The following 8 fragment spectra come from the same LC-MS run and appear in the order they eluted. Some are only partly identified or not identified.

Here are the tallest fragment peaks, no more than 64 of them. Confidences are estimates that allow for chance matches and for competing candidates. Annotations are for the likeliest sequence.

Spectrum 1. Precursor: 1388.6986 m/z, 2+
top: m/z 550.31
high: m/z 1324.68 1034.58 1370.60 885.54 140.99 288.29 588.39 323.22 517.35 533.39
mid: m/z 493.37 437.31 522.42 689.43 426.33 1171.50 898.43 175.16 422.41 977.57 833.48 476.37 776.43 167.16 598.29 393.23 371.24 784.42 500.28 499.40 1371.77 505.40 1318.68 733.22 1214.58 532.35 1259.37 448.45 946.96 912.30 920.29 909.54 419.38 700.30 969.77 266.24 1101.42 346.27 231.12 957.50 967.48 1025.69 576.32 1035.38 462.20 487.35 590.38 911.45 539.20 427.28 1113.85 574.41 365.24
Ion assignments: b2 (323.22) | y3-H2O (371.24) | b3 (437.31) | y4-NH3 (500.28) | y4 (517.35) | a4 (522.42) | b4-H2O (532.35) | b4-NH3 (533.39) | b4 (550.31) | y5 (588.39) | y6 (689.43) | y7 (776.43) | b6 (784.42) | y8 (833.48) | b7 (898.43) | a8 (957.50) | b8-H2O (967.48) | y10 (977.57) | y11 (1034.58) | y11 M+1 (1035.38) | y12 (1171.50) | y13 (1318.68)
Suggested sequence: K[Carbamidomethyl]HNLPHNSLNFVFHGGSGSTAQEIK, 0.35; KH[Carbamidomethyl]NLPHNSLNFVFHGGSGSTAQEIK, 0.25; [Carbamidomethyl]-KHNLPHNSLNFVFHGGSGSTAQEIK, 0.15
The peaks do not settle the modification site.

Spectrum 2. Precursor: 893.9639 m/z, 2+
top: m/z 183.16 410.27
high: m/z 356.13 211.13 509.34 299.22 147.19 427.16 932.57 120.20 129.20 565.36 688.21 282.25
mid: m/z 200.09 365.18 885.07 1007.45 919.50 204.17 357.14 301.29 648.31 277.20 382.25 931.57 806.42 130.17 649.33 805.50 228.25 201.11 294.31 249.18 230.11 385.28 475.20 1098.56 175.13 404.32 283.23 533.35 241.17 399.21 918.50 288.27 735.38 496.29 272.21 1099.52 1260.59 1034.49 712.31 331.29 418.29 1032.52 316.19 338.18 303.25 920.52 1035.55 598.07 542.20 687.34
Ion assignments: y1-H2O (129.20) | y1 (147.19) | a2 (183.16) | y2 (204.17) | b2 (211.13) | b3 (282.25) | y3 (303.25) | a4 (382.25) | y4 (404.32) | b4 (410.27) | b5 (509.34) | y5 (533.35) | y6 (648.31) | y7 (735.38) | precursor-H2O++ (885.07) | y10 (1007.45) | y13-H2O (1260.59)
Suggested sequence: [Delta:H(2)C(2)]-AIAQVGTISANSDETVGK, 0.90
Intensity explained: 37% | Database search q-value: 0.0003 | Order not shown by the fragments: A1-I2, G6-I8, S9-N11

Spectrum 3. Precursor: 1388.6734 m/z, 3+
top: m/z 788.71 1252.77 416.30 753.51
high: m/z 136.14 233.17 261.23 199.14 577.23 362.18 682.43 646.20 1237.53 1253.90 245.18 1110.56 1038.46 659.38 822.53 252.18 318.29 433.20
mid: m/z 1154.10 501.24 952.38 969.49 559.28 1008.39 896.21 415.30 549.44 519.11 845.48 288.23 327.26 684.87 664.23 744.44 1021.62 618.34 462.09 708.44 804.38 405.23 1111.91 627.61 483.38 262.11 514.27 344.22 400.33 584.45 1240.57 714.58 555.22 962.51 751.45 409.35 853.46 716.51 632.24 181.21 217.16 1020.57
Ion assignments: Y immonium (136.14) | b4++ (217.16) | a2 (233.17) | b2 (261.23) | b3-H2O (344.22) | b3 (362.18) | a4 (405.23) | b4-H2O (415.30) | y3 (416.30) | b4 (433.20) | b6-H2O (559.28) | b6 (577.23) | y11++ (627.61) | b7 (664.23) | y5 (682.43) | y19+++ (708.44) | b8 (751.45) | y6 (753.51) | y14++ (788.71) | b9-H2O (804.38) | y8 (969.49) | b20++ (1021.62) | b11 (1038.46) | y20++ (1110.56) | y21++ (1154.10) | b13 (1237.53)
Suggested sequence: YPTAGSSSASEAQPFYVNSPYGITLAHNGNLTN[Deamidated]AHELRK, 0.40; YPTAGSSSASEAQPFYVNSPYGITLAHN[Deamidated]GNLTNAHELRK, 0.40
The peaks do not settle the modification site.

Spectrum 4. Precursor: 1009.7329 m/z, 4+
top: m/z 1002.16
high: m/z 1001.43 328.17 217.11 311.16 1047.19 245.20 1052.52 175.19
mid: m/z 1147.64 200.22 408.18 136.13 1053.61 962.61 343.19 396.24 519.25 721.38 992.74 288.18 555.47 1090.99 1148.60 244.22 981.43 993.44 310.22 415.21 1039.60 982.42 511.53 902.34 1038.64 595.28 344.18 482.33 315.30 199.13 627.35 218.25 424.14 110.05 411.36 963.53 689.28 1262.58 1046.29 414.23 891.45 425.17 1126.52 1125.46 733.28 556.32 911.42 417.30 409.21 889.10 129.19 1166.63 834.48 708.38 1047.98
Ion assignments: H immonium (110.05) | Y immonium (136.13) | y1 (175.19) | b4++ (217.11) | y2 (288.18) | b4-H2O (415.21) | y3 (417.30) | y6-H2O or y20-H2O+++ (721.38) | b8-H2O (733.28) | b10-H2O (891.45) | b11 (1038.64) | y10 (1125.46)
Suggested sequence: YPTAGSSSASEAQPFYVNSPYGITLAHNGN[Deamidated]LTNAHELR, 0.20; YPTAGSSSASEAQPFYVNSPYGITLAHN[Deamidated]GNLTNAHELR, 0.20; YPTAGSSSASEAQPFYVNSPYGITLAHNGNLTN[Deamidated]AHELR, 0.10
The peaks do not settle the modification site.

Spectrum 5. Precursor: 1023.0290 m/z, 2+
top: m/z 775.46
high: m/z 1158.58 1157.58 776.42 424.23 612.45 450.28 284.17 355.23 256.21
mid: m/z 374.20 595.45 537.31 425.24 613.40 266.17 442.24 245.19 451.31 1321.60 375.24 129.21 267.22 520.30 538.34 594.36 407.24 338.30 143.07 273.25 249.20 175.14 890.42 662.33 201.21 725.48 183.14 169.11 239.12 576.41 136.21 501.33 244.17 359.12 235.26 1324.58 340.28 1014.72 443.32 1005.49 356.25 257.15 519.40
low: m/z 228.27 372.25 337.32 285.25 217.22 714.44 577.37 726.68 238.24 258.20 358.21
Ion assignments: Y immonium (136.21) | a1 (143.07) | y1 (175.14) | y2-H2O (244.17) | y2-NH3 (245.19) | a2 (256.21) | b2-H2O (266.17) | b2 (284.17) | b3 (355.23) | b3 M+1 (356.25) | b4-H2O (424.23) | b4 (442.24) | y4 (450.28) | b5-H2O (537.31) | b6-H2O (594.36) | b6 (612.45) | b7 (725.48) | y7 (775.46) | y7 M+1 (776.42) | y8 (890.42) | y11 (1157.58)
Suggested sequence: [Acetyl]-QIASLGIYPAVDPLDSTSR, 0.80

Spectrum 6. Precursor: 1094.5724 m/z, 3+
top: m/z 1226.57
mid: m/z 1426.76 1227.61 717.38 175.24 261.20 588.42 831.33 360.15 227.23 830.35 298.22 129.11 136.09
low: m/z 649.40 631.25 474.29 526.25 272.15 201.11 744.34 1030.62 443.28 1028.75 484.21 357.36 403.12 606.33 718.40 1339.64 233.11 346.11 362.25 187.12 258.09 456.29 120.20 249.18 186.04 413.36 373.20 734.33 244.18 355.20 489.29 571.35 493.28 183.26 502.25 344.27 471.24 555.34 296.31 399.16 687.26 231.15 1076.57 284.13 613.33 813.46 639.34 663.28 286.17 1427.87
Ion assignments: F immonium (120.20) | Y immonium (136.09) | y1 (175.24) | b2-H2O (227.23) | y2-H2O (286.17) | y4-NH3 (443.28) | y5-NH3 (571.35) | y5 (588.42) | y13++ (631.25) | b6-NH3 (717.38) | b6-NH3 M+1 (718.40) | b6 (734.33) | y8-H2O (813.46) | b7-H2O (830.35) | y8 or b7-NH3 (831.33) | b22++ (1226.57)
Suggested sequence: FPVQYVNRPNPDFRGYAGTLASGSVKVGER, 0.40

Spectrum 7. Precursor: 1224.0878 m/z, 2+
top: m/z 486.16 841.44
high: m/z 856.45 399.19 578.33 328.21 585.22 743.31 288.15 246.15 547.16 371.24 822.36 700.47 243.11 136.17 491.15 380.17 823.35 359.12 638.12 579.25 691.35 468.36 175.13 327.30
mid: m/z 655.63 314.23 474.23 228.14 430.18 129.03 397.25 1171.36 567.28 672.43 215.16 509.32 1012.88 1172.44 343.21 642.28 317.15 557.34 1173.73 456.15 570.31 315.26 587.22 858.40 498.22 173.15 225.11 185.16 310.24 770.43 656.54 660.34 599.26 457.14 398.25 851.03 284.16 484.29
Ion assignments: y1-H2O (129.03) | a2 (215.16) | b2-H2O (225.11) | b2 (243.11) | b3 (314.23) | a4 (343.21) | b4 (371.24) | y5-NH3 (474.23) | b5 (486.16) | y5 (491.15) | a6 (557.34) | b6-H2O (567.28) | y6 (578.33) | b6 (585.22) | y7 (691.35) | b8 (770.43) | y8 (822.36) | b9 (841.44)
Suggested sequence: [Acetyl]-AEAGDVANAILDGTDAVMLSGESAK, 0.90
Elemental formula: C101H167N27O41S | Intensity explained: 34% | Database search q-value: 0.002 | Order not shown by the fragments: A1-E2, A7-N8, I10-V17, G21-K25

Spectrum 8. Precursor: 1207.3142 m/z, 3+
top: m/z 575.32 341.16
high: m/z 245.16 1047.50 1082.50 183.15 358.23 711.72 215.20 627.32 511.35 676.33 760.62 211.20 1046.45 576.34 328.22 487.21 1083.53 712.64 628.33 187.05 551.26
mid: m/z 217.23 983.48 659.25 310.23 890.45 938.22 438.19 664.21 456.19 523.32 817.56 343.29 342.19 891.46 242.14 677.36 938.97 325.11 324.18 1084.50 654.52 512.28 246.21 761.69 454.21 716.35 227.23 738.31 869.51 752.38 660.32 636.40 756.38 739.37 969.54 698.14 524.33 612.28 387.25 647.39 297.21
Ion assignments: a2 (187.05) | b2 (215.20) | y2-H2O (242.14) | b3-H2O (310.23) | b3 (328.22) | b4-H2O (438.19) | b4 (456.19) | y5 (575.32) | y5 M+1 (576.34) | y6 (676.33) | y6 M+1 (677.36) | b7-H2O (738.31) | b7 (756.38) | b14++ (760.62) | b8 (869.51) | y8 (890.45) | y18++ (938.22) | b9 (983.48) | y10 (1046.45) | b10 (1082.50) | b10 M+1 (1083.53)
Suggested sequence: ITLQN[Deamidated]GKLNVPENPIIPFIEGDGIGVDVTPAM[Oxidation]LK, 0.85
Elemental formula: C163H267N39O51S | Intensity explained: 37% | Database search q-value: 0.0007 | Order not shown by the fragments: I1-T2, N5-K7, P11-P14, P17-I24, G25-V26, D27-V28, P30-K34

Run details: Biological source: Salmonella phage SPN3US. Conditions of this sample: material: cells; medium: M9CA medium with glucose. Digestion protease: trypsin. MS/MS acquired on Orbitrap Fusion Lumos. The fragment scans are low resolution (about ±0.5 m/z).